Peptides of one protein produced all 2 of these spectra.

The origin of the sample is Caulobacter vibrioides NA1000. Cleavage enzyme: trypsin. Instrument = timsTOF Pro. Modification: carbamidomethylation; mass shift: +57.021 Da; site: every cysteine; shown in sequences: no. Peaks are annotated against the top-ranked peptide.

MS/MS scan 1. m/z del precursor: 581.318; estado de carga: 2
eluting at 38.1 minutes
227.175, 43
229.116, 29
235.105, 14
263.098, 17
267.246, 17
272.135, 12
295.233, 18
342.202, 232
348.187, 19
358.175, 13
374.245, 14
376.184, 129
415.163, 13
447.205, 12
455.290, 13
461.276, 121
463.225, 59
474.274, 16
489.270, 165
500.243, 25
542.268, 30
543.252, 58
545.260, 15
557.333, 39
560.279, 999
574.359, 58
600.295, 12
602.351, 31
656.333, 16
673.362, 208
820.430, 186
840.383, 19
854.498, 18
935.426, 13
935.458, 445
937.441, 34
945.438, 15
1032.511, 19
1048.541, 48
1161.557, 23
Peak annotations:
463.225: y4
560.279: y5
673.362: y6
820.430: y7
935.458: y8
1048.541: y9
227.175: b2
342.202: b3
489.270: b4
602.351: b5
272.135: y2-NH3
542.268: y5-H2O
543.252: y5-NH3
656.333: y6-NH3
461.276: a4
574.359: a5
376.184: internal IDF
Top hit: LIDFLPSSNR (99%)

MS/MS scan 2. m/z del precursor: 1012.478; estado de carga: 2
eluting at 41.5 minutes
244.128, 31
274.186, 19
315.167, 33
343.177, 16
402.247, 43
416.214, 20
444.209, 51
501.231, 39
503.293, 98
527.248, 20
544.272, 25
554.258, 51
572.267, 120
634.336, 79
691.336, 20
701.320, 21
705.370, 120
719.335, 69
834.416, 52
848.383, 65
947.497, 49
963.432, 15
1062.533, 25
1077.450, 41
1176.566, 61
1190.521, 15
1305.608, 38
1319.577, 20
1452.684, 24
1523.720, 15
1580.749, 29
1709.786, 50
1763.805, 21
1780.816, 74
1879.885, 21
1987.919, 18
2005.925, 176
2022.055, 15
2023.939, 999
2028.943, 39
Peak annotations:
274.186: y2
402.247: y3
503.293: y4
634.336: y5
705.370: y6
834.416: y7
947.497: y8
1062.533: y9
1176.566: y10
1305.608: y11
1452.684: y12
1523.720: y13
1580.749: y14
1709.786: y15
1780.816: y16
1879.885: y17
244.128: b3
315.167: b4
444.209: b5
501.231: b6
572.267: b7
719.335: b8
848.383: b9
1077.450: b11
1190.521: b12
1319.577: b13
1763.805: y16-NH3
554.258: b7-H2O
701.320: b8-H2O
416.214: a5
544.272: a7
691.336: a8
2023.939: p
Top hit: SGVAEGAFENDLEAMTQVR (99%)

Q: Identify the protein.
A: Propionyl-CoA carboxylase beta chain (CCNA_02054, A0A0H3CB02).

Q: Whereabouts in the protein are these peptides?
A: SGVAEGAFENDLEAMTQVR (221-239), LIDFLPSSNR (241-250).

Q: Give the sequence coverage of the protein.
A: The sequence coverage is 29 of 510 residues, equal to 6%.